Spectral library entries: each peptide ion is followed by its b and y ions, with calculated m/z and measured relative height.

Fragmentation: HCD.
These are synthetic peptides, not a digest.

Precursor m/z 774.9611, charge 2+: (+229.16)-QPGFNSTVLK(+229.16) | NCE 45
{358.229, 100} b1; {376.276, 68} y1; {455.282, 3} b2; {489.360, 46} y2; {512.303, 12} b3;
{588.428, 20} y3; {659.371, 7} b4; {689.476, 11} y4; {773.414, 8} b5; {776.508, 10} y5;
{860.446, 5} b6; {890.551, 8} y6; {961.494, 4} b7; {1037.619, 1} y7; {1060.562, 2} b8;
{1094.641, 4} y8; {1191.693, 8} y9

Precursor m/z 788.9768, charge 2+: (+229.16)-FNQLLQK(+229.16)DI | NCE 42
{377.239, 37} b1; {491.282, 37} b2; {604.387, 28} y3; {619.340, 81} b3; {665.916, 4} b7^2+;
{723.429, 13} b8^2+; {732.445, 100} y4; {845.529, 51} y5; {958.613, 8} y6; {973.567, 18} b6;
{1086.672, 4} y7; {1200.715, 6} y8

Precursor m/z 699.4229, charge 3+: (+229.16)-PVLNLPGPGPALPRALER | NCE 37
{175.119, 67} y1; {304.162, 2} y2; {371.222, 7} y6^2+; {417.246, 3} y3; {426.291, 34} b2;
{488.283, 8} y4; {539.375, 31} b3; {588.846, 18} y11^2+; {617.357, 7} y12^2+; {653.418, 100} b4;
{665.883, 77} y13^2+; {722.425, 15} y14^2+; {741.437, 7} y6; {766.502, 69} b5; {779.447, 26} y15^2+;
{835.989, 29} y16^2+; {840.512, 3} b15^2+; {885.523, 13} y17^2+; {920.577, 25} b7; {961.575, 41} b17^2+;
{1022.611, 7} y9; {1074.651, 10} b9; {1079.632, 4} y10; {1176.685, 8} y11; {1233.706, 5} y12;
{1242.741, 4} b11; {1330.759, 19} y13

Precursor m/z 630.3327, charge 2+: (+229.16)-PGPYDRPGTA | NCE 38
{191.103, 4} y2; {345.177, 8} y4; {384.244, 4} b2; {458.248, 100} b6^2+; {501.278, 9} y5;
{506.774, 2} b7^2+; {535.285, 4} b8^2+; {585.809, 3} b9^2+; {644.361, 2} b4; {759.387, 7} b5;
{876.421, 2} y8; {915.489, 7} b6; {933.442, 2} y9